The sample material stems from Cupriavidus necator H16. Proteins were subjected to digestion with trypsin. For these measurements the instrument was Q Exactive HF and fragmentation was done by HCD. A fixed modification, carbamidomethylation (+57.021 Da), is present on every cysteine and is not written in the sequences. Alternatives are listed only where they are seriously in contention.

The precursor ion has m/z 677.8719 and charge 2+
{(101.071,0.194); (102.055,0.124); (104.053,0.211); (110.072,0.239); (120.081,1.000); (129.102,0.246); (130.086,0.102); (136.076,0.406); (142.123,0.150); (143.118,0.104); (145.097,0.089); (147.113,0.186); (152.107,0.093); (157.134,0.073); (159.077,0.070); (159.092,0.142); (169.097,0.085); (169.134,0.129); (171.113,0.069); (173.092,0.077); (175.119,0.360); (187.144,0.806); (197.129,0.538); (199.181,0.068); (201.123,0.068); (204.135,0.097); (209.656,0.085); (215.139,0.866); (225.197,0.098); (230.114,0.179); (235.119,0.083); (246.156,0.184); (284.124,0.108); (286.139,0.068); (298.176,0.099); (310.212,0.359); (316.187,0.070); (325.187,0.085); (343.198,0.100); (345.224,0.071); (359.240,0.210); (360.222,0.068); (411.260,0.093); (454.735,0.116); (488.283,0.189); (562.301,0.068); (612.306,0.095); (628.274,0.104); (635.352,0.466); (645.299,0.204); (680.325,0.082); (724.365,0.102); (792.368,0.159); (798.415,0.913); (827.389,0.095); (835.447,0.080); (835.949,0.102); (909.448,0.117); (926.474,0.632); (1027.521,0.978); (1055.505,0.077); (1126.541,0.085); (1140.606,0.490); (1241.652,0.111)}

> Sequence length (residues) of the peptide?
11 residues long.

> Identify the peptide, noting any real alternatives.
LTLTQYFELAR (prob. 0.99)

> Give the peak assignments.
  175.12 y1
  246.16 y2
  359.24 y3
  488.28 y4
  635.35 y5
  798.42 y6
  926.47 y7
  1027.52 y8
  1140.61 y9
  1241.65 y10
  215.14 b2
  909.45 y7-NH3
  454.74 y7-H2O++
  197.13 b2-H2O
  310.21 b3-H2O
  411.26 b4-H2O
  187.14 a2
  230.11 TQ internal
  298.18 TLT-H2O internal
  316.19 TLT internal
  325.19 LTQ-H2O internal
  343.20 LTQ internal
  101.07 immonium Q
  102.06 immonium E
  120.08 immonium F
  136.08 immonium Y
Likely co-fragmented peptide: MPADLFAEFEGK [z=2] - y1 147.11, y2 204.14, y6 680.33, y7 827.39, y9 1055.51, y10 1126.54